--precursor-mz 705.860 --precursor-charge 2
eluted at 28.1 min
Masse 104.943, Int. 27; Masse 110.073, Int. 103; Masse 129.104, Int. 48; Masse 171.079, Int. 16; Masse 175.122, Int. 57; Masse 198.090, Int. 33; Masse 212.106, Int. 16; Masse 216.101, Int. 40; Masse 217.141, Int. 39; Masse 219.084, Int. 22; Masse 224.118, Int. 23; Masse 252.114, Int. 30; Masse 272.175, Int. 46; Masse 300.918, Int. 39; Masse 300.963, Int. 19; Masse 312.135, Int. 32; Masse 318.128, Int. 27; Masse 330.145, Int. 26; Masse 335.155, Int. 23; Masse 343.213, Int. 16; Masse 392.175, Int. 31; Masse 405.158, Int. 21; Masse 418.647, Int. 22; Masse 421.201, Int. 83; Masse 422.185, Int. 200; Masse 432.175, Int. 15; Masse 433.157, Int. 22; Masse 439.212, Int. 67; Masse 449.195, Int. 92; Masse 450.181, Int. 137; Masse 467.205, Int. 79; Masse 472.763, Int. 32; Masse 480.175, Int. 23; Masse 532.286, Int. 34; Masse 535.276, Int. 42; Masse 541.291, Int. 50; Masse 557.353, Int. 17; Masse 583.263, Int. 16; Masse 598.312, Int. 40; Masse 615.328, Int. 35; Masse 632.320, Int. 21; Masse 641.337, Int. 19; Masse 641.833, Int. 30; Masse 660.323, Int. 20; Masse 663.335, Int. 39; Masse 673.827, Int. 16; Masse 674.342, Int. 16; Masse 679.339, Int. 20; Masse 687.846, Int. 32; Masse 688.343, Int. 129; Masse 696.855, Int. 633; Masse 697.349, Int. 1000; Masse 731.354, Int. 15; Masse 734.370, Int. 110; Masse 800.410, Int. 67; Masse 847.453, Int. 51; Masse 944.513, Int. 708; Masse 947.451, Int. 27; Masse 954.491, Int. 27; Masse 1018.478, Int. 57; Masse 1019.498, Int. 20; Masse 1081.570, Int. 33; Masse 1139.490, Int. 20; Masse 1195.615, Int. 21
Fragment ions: y1 (175.122), y2 (335.155), y4 (535.276), y5 (663.335), y6 (734.370), y7 (847.453), y8 (944.513), y8²⁺ (472.763), y9 (1081.570), y9²⁺ (541.291), y10 (1195.615), y10²⁺ (598.312), y11²⁺ (641.833), b2 (216.101), b3 (330.145), b4 (467.205), y2-NH3 (318.128), y9-H2O²⁺ (532.286), b2-H2O (198.090), b3-H2O (312.135), b4-H2O (449.195), b4-NH3 (450.181), b6-NH3 (660.323), b7-NH3 (731.354), a4 (439.212), prec-H2O²⁺ (696.855), prec-NH3²⁺ (697.349), internal-NH-CO (224.118), internal-NH (252.114), immonium H (110.073)
Sequence: QSNHPIAQSIC(+57.02)R
Confidence in the match: 0.98
Mods: carbamidomethylation on C11 | Theoretical neutral mass: 1409.6834 Da | Explained intensity: 74% | Bond coverage: 10 of 11 | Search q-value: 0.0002 | Observed mass: 1409.705 Da

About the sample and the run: Conditions of this sample: material: bacterial cells; medium: meat simulation medium; time: exponential growth phase. The sample was digested using trypsin. Fragmentation was carried out by HCD, with Q Exactive HF-X as the instrument.